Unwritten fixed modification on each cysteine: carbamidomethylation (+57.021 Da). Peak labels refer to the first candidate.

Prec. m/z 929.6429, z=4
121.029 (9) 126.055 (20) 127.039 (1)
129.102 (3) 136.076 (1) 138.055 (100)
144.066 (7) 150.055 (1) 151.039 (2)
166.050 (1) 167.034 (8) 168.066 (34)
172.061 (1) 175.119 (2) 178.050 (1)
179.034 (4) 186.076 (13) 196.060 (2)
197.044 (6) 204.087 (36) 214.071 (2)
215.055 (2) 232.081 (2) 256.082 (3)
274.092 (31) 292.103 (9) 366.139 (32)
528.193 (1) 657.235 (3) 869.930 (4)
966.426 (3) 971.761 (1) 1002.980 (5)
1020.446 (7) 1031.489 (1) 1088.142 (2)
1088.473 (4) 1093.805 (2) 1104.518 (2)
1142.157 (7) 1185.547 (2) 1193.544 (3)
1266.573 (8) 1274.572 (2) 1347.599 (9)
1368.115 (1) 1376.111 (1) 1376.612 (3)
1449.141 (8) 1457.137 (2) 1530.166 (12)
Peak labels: none made
Peptide: unknown
Observed mass: 3714.542 Da

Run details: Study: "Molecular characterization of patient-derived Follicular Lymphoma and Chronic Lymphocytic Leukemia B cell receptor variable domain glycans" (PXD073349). The sample is from Homo sapiens. Enzyme used for proteolysis: trypsin. MS used: Orbitrap Exploris 480.